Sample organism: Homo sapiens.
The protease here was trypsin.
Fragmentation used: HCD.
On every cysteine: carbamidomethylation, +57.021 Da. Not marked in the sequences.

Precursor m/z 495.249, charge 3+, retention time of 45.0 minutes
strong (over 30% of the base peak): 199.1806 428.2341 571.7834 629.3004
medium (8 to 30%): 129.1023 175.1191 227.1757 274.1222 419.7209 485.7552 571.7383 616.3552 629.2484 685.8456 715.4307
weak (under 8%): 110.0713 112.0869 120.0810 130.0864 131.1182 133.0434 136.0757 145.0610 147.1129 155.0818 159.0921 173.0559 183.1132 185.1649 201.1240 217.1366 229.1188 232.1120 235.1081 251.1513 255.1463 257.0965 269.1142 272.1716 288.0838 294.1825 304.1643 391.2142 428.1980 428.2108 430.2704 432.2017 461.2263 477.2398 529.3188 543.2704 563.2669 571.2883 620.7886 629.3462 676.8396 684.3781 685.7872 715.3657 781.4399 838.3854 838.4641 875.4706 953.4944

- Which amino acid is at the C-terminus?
  R, arginine.

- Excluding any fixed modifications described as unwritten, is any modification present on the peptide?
  No.

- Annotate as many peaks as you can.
  y1 = 175.1191, y2 = 272.1716, y3 = 432.2017, y7^2 = 428.2341, y8^2 = 485.7552, y9^2 = 543.2704, b2 = 227.1757, y2-NH3 = 255.1463, y6-NH3^2 = 391.2142, y7-NH3^2 = 419.7209, y8-NH3^2 = 477.2398, y10-NH3^2 = 563.2669, a2 = 199.1806, internal DG-CO = 145.0610, internal GP = 155.0818, internal DG = 173.0559, internal LD-CO = 201.1240, internal LD = 229.1188, internal DGD = 288.0838, imm R-NH3 = 112.0869, imm C(cam) = 133.0434

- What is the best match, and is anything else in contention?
  LLDGDDGPLRCPR (0.99)

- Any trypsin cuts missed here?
  Total missed: 1 (after R10).

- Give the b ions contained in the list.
  b2.

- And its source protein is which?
  Copine-6 (CPNE6, O95741), residues 481 to 493.

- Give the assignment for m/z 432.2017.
  m/z 432.2017 corresponds to y3, i.e. the last 3 residues (CPR), charge 1+.